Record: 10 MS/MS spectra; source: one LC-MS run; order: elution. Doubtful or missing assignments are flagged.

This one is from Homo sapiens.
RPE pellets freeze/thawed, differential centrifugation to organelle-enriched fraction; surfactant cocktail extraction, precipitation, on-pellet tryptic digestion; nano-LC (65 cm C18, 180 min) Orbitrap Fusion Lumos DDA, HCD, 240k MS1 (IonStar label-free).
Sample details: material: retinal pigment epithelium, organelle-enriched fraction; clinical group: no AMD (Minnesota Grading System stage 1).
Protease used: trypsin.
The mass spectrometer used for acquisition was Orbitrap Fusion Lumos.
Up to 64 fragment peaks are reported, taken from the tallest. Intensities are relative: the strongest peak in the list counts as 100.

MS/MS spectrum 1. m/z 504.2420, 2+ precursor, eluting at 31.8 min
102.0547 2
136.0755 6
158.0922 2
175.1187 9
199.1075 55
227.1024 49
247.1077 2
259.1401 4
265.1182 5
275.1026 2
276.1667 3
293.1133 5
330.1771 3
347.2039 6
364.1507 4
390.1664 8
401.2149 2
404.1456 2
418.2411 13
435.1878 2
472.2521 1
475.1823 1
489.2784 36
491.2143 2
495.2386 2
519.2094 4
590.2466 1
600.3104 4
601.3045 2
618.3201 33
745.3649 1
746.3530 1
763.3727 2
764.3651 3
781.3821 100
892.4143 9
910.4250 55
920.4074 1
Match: M[+15.9949]LEENLSR (speculative, 30%) / EPHPAEAEK (speculative, 15%)
Peak identities, taking the likeliest candidate:
102.0547 2 E immonium
136.0755 6 ?
158.0922 2 y1-17
175.1187 9 y1
199.1075 55 ?
227.1024 49 ?
247.1077 2 ?
259.1401 4 ?
265.1182 5 ?
275.1026 2 ?
276.1667 3 ?
293.1133 5 ?
330.1771 3 ?
347.2039 6 ?
364.1507 4 ?
390.1664 8 b3
401.2149 2 ?
404.1456 2 ?
418.2411 13 ?
435.1878 2 ?
472.2521 1 y4-17
475.1823 1 ?
489.2784 36 y4
491.2143 2 a4
495.2386 2 parent-18^2
519.2094 4 b4
590.2466 1 ?
600.3104 4 y5-18
601.3045 2 y5-17
618.3201 33 y5
745.3649 1 ?
746.3530 1 ?
763.3727 2 ?
764.3651 3 ?
781.3821 100 ?
892.4143 9 ?
910.4250 55 ?
920.4074 1 ?

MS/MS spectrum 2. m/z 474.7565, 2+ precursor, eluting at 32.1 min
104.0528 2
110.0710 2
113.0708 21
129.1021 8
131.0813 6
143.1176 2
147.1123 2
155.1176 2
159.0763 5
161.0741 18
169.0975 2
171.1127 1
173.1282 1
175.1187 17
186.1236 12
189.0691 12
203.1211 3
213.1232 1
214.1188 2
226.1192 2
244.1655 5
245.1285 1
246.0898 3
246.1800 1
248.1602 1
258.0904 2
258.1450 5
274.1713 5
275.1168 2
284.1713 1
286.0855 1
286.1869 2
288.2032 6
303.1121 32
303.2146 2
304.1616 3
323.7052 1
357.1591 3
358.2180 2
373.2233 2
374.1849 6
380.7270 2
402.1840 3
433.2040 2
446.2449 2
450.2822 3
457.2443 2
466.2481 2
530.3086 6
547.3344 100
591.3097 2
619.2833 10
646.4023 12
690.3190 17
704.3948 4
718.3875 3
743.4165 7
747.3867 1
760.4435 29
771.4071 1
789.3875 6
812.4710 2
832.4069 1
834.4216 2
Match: GMNVPFKR (firm, 99%)
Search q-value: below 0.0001
Peak identities:
104.0528 2 M immonium
110.0710 2 ?
113.0708 21 ?
129.1021 8 ?
131.0813 6 ?
143.1176 2 ?
147.1123 2 ?
155.1176 2 ?
159.0763 5 ?
161.0741 18 a2
169.0975 2 ?
171.1127 1 ?
173.1282 1 ?
175.1187 17 y1
186.1236 12 int(NV-28)
189.0691 12 b2
203.1211 3 ?
213.1232 1 ?
214.1188 2 int(NV)
226.1192 2 ?
244.1655 5 ?
245.1285 1 int(PF)
246.0898 3 int(MN)
246.1800 1 ?
248.1602 1 ?
258.0904 2 ?
258.1450 5 ?
274.1713 5 y4^2
275.1168 2 a3
284.1713 1 ?
286.0855 1 b3-17
286.1869 2 y2-17
288.2032 6 ?
303.1121 32 b3
303.2146 2 y2
304.1616 3 ?
323.7052 1 y5^2
357.1591 3 ?
358.2180 2 ?
373.2233 2 int(PFK)
374.1849 6 a4
380.7270 2 y6^2
402.1840 3 b4
433.2040 2 ?
446.2449 2 y7^2
450.2822 3 y3
457.2443 2 ?
466.2481 2 parent-17^2
530.3086 6 y4-17
547.3344 100 y4
591.3097 2 ?
619.2833 10 ?
646.4023 12 y5
690.3190 17 ?
704.3948 4 ?
718.3875 3 ?
743.4165 7 y6-17
747.3867 1 ?
760.4435 29 y6
771.4071 1 ?
789.3875 6 ?
812.4710 2 ?
832.4069 1 ?
834.4216 2 ?

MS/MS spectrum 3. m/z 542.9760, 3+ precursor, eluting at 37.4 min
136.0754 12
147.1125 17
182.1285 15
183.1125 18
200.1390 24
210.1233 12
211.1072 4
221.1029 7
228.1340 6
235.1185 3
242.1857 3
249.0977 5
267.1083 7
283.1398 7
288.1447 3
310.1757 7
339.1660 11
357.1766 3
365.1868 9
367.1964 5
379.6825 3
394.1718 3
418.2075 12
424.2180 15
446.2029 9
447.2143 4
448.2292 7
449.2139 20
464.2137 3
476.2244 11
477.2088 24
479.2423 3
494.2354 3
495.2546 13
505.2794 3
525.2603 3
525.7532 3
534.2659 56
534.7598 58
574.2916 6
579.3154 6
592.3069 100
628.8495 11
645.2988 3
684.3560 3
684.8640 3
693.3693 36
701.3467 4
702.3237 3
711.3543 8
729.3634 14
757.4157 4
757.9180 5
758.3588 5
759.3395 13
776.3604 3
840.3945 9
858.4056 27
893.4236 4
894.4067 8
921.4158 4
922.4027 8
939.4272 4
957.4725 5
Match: LKEVVLQVEEERR (good, 90%)
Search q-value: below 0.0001
Peak identities:
136.0754 12 ?
147.1125 17 ?
182.1285 15 ?
183.1125 18 ?
200.1390 24 ?
210.1233 12 ?
211.1072 4 ?
221.1029 7 ?
228.1340 6 ?
235.1185 3 ?
242.1857 3 b2
249.0977 5 ?
267.1083 7 ?
283.1398 7 ?
288.1447 3 ?
310.1757 7 ?
339.1660 11 ?
357.1766 3 ?
365.1868 9 ?
367.1964 5 ?
379.6825 3 ?
394.1718 3 ?
418.2075 12 ?
424.2180 15 ?
446.2029 9 ?
447.2143 4 ?
448.2292 7 ?
449.2139 20 ?
464.2137 3 ?
476.2244 11 ?
477.2088 24 ?
479.2423 3 ?
494.2354 3 ?
495.2546 13 ?
505.2794 3 y12^3
525.2603 3 ?
525.7532 3 ?
534.2659 56 ?
534.7598 58 ?
574.2916 6 ?
579.3154 6 y9^2
592.3069 100 ?
628.8495 11 y10^2
645.2988 3 ?
684.3560 3 ?
684.8640 3 y11-17^2
693.3693 36 y11^2
701.3467 4 ?
702.3237 3 ?
711.3543 8 ?
729.3634 14 ?
757.4157 4 y12^2
757.9180 5 y12^2+i
758.3588 5 ?
759.3395 13 ?
776.3604 3 ?
840.3945 9 ?
858.4056 27 ?
893.4236 4 ?
894.4067 8 ?
921.4158 4 ?
922.4027 8 ?
939.4272 4 ?
957.4725 5 ?

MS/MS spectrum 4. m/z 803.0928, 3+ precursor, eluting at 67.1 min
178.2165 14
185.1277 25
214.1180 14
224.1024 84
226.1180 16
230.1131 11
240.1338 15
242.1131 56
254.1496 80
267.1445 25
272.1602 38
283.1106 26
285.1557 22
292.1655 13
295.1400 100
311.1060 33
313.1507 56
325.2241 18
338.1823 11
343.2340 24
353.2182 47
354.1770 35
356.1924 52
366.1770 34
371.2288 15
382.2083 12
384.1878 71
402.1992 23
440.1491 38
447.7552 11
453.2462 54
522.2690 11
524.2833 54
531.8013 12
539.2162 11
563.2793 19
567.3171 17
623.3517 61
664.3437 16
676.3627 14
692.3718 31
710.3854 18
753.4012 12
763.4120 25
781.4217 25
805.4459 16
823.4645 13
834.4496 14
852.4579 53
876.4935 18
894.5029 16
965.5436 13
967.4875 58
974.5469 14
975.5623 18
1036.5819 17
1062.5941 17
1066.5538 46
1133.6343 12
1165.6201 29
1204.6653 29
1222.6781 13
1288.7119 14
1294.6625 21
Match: YKQETEQLVSNLKEENTLLK (good, 90%)
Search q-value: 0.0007
Peak identities:
178.2165 14 ?
185.1277 25 ?
214.1180 14 ?
224.1024 84 ?
226.1180 16 ?
230.1131 11 ?
240.1338 15 ?
242.1131 56 ?
254.1496 80 ?
267.1445 25 ?
272.1602 38 ?
283.1106 26 ?
285.1557 22 ?
292.1655 13 b2
295.1400 100 ?
311.1060 33 ?
313.1507 56 ?
325.2241 18 ?
338.1823 11 ?
343.2340 24 ?
353.2182 47 ?
354.1770 35 ?
356.1924 52 ?
366.1770 34 ?
371.2288 15 ?
382.2083 12 ?
384.1878 71 ?
402.1992 23 ?
440.1491 38 ?
447.7552 11 ?
453.2462 54 ?
522.2690 11 ?
524.2833 54 ?
531.8013 12 ?
539.2162 11 ?
563.2793 19 ?
567.3171 17 ?
623.3517 61 ?
664.3437 16 ?
676.3627 14 ?
692.3718 31 ?
710.3854 18 ?
753.4012 12 ?
763.4120 25 ?
781.4217 25 b13^2
805.4459 16 ?
823.4645 13 ?
834.4496 14 ?
852.4579 53 ?
876.4935 18 ?
894.5029 16 ?
965.5436 13 ?
967.4875 58 b16^2
974.5469 14 y8
975.5623 18 ?
1036.5819 17 ?
1062.5941 17 ?
1066.5538 46 ?
1133.6343 12 ?
1165.6201 29 ?
1204.6653 29 ?
1222.6781 13 ?
1288.7119 14 y11
1294.6625 21 ?
Another precursor seems to contribute: M[+15.9949]YEVVYQIGTETR (2+), giving 311.11 = b2 | 440.15 = b3 | 539.22 = b4 | 563.28 = y5 | 676.36 = y6 | 1066.55 = y9 | 1165.62 = y10 | 1294.66 = y11

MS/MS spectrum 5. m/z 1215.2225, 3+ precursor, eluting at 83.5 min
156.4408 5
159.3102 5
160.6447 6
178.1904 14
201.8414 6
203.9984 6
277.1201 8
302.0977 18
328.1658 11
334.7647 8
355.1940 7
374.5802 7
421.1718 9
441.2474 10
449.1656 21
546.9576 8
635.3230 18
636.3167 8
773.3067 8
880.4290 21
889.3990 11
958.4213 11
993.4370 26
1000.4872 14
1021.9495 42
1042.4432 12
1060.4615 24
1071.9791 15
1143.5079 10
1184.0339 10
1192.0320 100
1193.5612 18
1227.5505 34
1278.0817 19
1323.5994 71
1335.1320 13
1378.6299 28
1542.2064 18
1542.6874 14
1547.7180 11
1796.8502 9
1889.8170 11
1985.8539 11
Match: GDEFLGGNVSLTAPGSVGPPDESHPGSSDSSASQSSVK (good, 90%)
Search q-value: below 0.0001
Peak identities:
156.4408 5 ?
159.3102 5 ?
160.6447 6 ?
178.1904 14 ?
201.8414 6 ?
203.9984 6 ?
277.1201 8 int(EF)
302.0977 18 b3
328.1658 11 ?
334.7647 8 ?
355.1940 7 ?
374.5802 7 ?
421.1718 9 a4
441.2474 10 ?
449.1656 21 b4
546.9576 8 ?
635.3230 18 ?
636.3167 8 ?
773.3067 8 b8-17
880.4290 21 y9
889.3990 11 b9
958.4213 11 b10-18
993.4370 26 y20^2
1000.4872 14 ?
1021.9495 42 y21^2
1042.4432 12 ?
1060.4615 24 ?
1071.9791 15 ?
1143.5079 10 y24^2
1184.0339 10 ?
1192.0320 100 y25^2
1193.5612 18 ?
1227.5505 34 y26^2
1278.0817 19 y27^2
1323.5994 71 y14
1335.1320 13 ?
1378.6299 28 ?
1542.2064 18 ?
1542.6874 14 ?
1547.7180 11 ?
1796.8502 9 ?
1889.8170 11 ?
1985.8539 11 y20

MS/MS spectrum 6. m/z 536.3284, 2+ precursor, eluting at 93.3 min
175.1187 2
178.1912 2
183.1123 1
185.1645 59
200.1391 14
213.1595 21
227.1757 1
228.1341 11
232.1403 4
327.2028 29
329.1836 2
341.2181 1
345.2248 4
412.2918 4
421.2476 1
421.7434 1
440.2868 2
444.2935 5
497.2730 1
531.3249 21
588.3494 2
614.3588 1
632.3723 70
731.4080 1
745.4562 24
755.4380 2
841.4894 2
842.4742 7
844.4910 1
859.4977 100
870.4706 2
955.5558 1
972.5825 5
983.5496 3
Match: VINITSVLGR (firm, 99%)
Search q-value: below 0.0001
Peak identities:
175.1187 2 y1
178.1912 2 ?
183.1123 1 ?
185.1645 59 a2
200.1391 14 int(IN-28)
213.1595 21 b2
227.1757 1 ?
228.1341 11 int(IN)
232.1403 4 y2
327.2028 29 b3
329.1836 2 int(NIT)
341.2181 1 int(INI)
345.2248 4 y3
412.2918 4 a4
421.2476 1 y8-18^2
421.7434 1 y8-17^2
440.2868 2 b4
444.2935 5 y4
497.2730 1 ?
531.3249 21 y5
588.3494 2 ?
614.3588 1 y6-18
632.3723 70 y6
731.4080 1 ?
745.4562 24 y7
755.4380 2 ?
841.4894 2 y8-18
842.4742 7 y8-17
844.4910 1 ?
859.4977 100 y8
870.4706 2 ?
955.5558 1 y9-17
972.5825 5 y9
983.5496 3 ?

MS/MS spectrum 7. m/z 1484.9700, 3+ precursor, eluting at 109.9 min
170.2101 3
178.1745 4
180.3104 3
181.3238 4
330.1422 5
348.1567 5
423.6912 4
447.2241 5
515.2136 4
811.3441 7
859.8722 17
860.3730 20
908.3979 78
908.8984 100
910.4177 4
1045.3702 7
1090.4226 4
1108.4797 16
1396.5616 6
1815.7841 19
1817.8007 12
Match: QC[+57.0215]AC[+57.0215]AEDQVLDADGVTC[+57.0215]LANPSYVPPPQC[+57.0215]QPGEFAC[+57.0215]ANSR (tentative, 60%)
Peak identities:
170.2101 3 ?
178.1745 4 ?
180.3104 3 ?
181.3238 4 ?
330.1422 5 int(PSY-18)
348.1567 5 int(PSY)
423.6912 4 ?
447.2241 5 y4
515.2136 4 ?
811.3441 7 y14^2
859.8722 17 y15^2
860.3730 20 y15^2+i
908.3979 78 y16^2
908.8984 100 y16^2+i
910.4177 4 ?
1045.3702 7 b9-17
1090.4226 4 ?
1108.4797 16 y10
1396.5616 6 y12
1815.7841 19 y16
1817.8007 12 ?

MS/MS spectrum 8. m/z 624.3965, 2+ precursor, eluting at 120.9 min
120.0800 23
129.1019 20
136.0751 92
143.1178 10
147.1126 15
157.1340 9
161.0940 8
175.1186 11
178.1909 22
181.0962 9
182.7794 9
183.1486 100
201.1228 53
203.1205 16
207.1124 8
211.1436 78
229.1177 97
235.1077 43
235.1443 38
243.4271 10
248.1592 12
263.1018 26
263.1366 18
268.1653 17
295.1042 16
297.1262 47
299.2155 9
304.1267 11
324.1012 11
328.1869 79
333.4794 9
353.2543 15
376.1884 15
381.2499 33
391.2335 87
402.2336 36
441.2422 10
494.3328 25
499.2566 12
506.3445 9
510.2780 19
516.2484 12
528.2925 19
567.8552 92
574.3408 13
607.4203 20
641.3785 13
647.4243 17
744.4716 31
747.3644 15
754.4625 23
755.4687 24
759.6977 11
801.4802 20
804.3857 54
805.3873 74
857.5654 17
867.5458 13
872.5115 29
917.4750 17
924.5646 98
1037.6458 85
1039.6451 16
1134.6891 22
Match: LPLGLLLHPFK (firm, 99%)
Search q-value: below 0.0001
Peak identities:
120.0800 23 F immonium
129.1019 20 y1-18
136.0751 92 ?
143.1178 10 ?
147.1126 15 y1
157.1340 9 ?
161.0940 8 ?
175.1186 11 ?
178.1909 22 ?
181.0962 9 ?
182.7794 9 ?
183.1486 100 a2
201.1228 53 ?
203.1205 16 ?
207.1124 8 ?
211.1436 78 b2
229.1177 97 ?
235.1077 43 ?
235.1443 38 ?
243.4271 10 ?
248.1592 12 ?
263.1018 26 ?
263.1366 18 ?
268.1653 17 int(PLG)
295.1042 16 ?
297.1262 47 ?
299.2155 9 ?
304.1267 11 ?
324.1012 11 ?
328.1869 79 ?
333.4794 9 ?
353.2543 15 a4
376.1884 15 ?
381.2499 33 b4
391.2335 87 y3
402.2336 36 ?
441.2422 10 ?
494.3328 25 b5
499.2566 12 ?
506.3445 9 ?
510.2780 19 y4-18
516.2484 12 ?
528.2925 19 y4
567.8552 92 y10^2
574.3408 13 ?
607.4203 20 b6
641.3785 13 y5
647.4243 17 ?
744.4716 31 ?
747.3644 15 ?
754.4625 23 y6
755.4687 24 ?
759.6977 11 ?
801.4802 20 ?
804.3857 54 ?
805.3873 74 ?
857.5654 17 b8
867.5458 13 y7
872.5115 29 ?
917.4750 17 ?
924.5646 98 y8
1037.6458 85 y9
1039.6451 16 ?
1134.6891 22 ?

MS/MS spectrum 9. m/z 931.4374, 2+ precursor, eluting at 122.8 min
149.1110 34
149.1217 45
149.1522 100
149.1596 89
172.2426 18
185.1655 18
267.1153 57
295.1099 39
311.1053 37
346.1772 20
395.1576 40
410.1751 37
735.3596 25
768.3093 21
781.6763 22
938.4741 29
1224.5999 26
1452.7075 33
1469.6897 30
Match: M[+15.9949]YVPMTEDIYNAISAK (tentative, 60%)
Peak identities:
149.1110 34 ?
149.1217 45 ?
149.1522 100 ?
149.1596 89 ?
172.2426 18 ?
185.1655 18 ?
267.1153 57 ?
295.1099 39 ?
311.1053 37 b2
346.1772 20 b3-64
395.1576 40 ?
410.1751 37 b3
735.3596 25 ?
768.3093 21 ?
781.6763 22 ?
938.4741 29 ?
1224.5999 26 y11
1452.7075 33 y13
1469.6897 30 ?

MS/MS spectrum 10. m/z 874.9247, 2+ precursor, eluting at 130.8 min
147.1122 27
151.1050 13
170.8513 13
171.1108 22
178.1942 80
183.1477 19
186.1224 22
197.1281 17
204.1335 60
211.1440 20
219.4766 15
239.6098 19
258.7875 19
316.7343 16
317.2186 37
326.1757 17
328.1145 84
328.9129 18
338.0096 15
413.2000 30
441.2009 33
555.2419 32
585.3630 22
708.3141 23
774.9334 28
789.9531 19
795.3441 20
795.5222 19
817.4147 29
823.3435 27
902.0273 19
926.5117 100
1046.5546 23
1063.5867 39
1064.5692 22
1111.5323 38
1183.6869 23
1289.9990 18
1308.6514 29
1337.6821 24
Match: DPDINMHPFFFALGK (firm, 99%)
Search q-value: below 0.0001
Peak identities:
147.1122 27 y1
151.1050 13 ?
170.8513 13 ?
171.1108 22 ?
178.1942 80 ?
183.1477 19 ?
186.1224 22 y2-18
197.1281 17 ?
204.1335 60 y2
211.1440 20 ?
219.4766 15 ?
239.6098 19 ?
258.7875 19 ?
316.7343 16 ?
317.2186 37 y3
326.1757 17 ?
328.1145 84 b3
328.9129 18 ?
338.0096 15 ?
413.2000 30 ?
441.2009 33 b4
555.2419 32 b5
585.3630 22 ?
708.3141 23 b12-17^2
774.9334 28 ?
789.9531 19 ?
795.3441 20 a7
795.5222 19 ?
817.4147 29 y14^2
823.3435 27 b7
902.0273 19 ?
926.5117 100 y8
1046.5546 23 y9-17
1063.5867 39 y9
1064.5692 22 ?
1111.5323 38 ?
1183.6869 23 ?
1289.9990 18 ?
1308.6514 29 y11
1337.6821 24 ?